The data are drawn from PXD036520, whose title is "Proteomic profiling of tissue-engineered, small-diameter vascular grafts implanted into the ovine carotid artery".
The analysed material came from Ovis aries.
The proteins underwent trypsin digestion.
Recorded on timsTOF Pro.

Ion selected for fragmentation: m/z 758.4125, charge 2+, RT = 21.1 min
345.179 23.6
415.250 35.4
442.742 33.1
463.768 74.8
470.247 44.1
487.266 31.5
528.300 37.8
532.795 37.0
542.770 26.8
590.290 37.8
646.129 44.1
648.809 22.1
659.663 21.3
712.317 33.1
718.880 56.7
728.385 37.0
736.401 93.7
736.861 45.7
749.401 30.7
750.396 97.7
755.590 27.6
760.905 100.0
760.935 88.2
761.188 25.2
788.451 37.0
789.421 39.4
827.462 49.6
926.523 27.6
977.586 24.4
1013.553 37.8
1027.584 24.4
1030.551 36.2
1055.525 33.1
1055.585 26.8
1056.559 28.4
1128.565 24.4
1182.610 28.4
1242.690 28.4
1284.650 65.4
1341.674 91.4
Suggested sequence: TIRDLEVVEGSAAR (prob. 90%)
Monoisotopic mass: 1514.8053 Da | Precursor mass error: +3.4 ppm | Explained intensity: 29% | Bond coverage: 5 of 13 | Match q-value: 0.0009 | Observed mass: 1514.810 Da | Order not fixed by the main ion series: T1-D4, L5-E6, G10-R14
Peak identities: y6 = 590.290; y7 2+ = 345.179; y10 = 1030.551; b6 = 728.385; b7 = 827.462; b8 = 926.523; b8 2+ = 463.768; b9 = 1055.585; b9 2+ = 528.300; y11-NH3 = 1128.565; y12-NH3 = 1284.650; b11-NH3 = 1182.610; p-H2O 2+ = 749.401